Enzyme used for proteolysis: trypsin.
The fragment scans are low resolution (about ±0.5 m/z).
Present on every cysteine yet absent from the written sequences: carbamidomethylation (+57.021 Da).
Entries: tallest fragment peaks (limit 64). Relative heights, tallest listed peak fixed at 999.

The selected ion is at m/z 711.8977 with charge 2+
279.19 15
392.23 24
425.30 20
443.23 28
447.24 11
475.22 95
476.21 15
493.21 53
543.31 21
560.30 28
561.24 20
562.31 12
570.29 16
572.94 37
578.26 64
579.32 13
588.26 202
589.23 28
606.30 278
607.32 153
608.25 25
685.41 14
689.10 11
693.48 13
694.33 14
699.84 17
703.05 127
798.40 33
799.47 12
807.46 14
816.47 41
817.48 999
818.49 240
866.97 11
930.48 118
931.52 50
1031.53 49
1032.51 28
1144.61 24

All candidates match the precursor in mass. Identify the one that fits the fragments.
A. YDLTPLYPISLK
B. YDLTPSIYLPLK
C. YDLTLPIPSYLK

Choice C, YDLTLPIPSYLK.

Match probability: 0.99
Fragment assignments: b3 at 392.23, b4-H2O at 475.22, b4-H2O+i at 476.21, y10^2 at 572.94, a5 at 578.26, b5-H2O at 588.26, b5 at 606.30, p-H2O^2 at 703.05, b7-H2O at 798.40, b7 at 816.47, y7 at 817.48, y7+i at 818.49, y8 at 930.48, y8+i at 931.52, y9 at 1031.53, y9+i at 1032.51, y10 at 1144.61